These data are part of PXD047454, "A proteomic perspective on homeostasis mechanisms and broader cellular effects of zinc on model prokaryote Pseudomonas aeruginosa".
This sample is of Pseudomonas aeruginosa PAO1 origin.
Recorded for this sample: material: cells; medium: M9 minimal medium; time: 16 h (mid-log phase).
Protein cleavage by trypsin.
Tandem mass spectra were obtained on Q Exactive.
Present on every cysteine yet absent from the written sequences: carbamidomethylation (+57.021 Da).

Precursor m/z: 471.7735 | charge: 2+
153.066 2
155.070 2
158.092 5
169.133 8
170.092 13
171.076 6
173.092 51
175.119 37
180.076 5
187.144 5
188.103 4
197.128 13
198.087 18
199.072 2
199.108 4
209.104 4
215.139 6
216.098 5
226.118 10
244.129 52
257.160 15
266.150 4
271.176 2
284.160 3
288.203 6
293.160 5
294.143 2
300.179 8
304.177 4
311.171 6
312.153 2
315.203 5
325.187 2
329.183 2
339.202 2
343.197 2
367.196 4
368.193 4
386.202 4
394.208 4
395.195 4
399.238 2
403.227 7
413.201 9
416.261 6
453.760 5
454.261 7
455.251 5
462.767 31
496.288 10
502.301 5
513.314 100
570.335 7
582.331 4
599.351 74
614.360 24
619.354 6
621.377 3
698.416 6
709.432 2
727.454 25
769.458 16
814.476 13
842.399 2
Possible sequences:
  QSLTPQLR [almost certain, 99%]
Modified residues: none | Theoretical neutral mass: 941.5294 Da | Cleavages seen: 7 of 7 | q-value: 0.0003 | Precursor neutral mass: 941.532 Da | Residues whose order the peaks leave open: none
Annotated peaks:
mz,ion
513.31,y4
175.12,y1
462.77,precursor-H2O++
614.36,y5
198.09,b2-H2O
257.16,y4++
814.48,y7
197.13,int. LT-H2O
226.12,int. PQ
496.29,y4-NH3
413.20,b4-NH3
288.20,y2
416.26,y3
311.17,b3-H2O
215.14,int. LT
187.14,int. LT-CO
216.10,b2
158.09,y1-NH3
199.11,int. TP
188.10,a2
399.24,y3-NH3
339.20,int. PQL
312.15,b3-NH3
329.18,b3
709.43,y6-H2O
199.07,b2-NH3
271.18,y2-NH3